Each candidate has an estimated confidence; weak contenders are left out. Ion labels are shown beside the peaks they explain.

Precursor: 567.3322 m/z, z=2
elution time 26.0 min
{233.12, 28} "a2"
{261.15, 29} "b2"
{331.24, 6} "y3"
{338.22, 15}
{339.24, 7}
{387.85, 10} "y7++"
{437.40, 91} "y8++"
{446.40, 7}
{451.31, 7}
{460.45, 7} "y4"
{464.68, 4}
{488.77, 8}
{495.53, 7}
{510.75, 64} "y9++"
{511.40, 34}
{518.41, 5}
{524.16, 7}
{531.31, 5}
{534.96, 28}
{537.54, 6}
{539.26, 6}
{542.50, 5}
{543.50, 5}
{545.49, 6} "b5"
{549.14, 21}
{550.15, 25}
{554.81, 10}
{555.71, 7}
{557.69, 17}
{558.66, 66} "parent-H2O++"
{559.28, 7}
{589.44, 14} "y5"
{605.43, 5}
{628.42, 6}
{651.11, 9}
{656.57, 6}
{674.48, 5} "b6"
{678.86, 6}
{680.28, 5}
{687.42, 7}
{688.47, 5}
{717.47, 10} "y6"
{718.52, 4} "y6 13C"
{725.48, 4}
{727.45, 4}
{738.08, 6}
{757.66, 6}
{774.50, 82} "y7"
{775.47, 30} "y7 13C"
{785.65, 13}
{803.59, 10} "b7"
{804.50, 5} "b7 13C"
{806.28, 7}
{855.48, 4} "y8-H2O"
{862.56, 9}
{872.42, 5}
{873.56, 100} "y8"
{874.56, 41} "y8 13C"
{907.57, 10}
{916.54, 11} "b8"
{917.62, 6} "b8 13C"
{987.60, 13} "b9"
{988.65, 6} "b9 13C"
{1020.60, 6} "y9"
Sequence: IFVGKEEIAK
Estimated confidence: 99%
Competing matches: nothing close
Mass error: +0.6 ppm | Order taken from the database: none

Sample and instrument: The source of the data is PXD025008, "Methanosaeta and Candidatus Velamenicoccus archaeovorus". Conditions of this sample: run type: fraction series; organism: Methanosaeta and Candidatus Velamenicoccus archaeovorus (enrichment culture); material: cells; medium: methanogenic medium with limonene as carbon source; extract: 10 000 S pellet (10kS cells); fraction: gel slice 02. Protein cleavage by trypsin. Instrument used: LTQ Orbitrap Velos. Fragmentation used: CID. Fragment masses are of low resolution, good to about 0.5 m/z.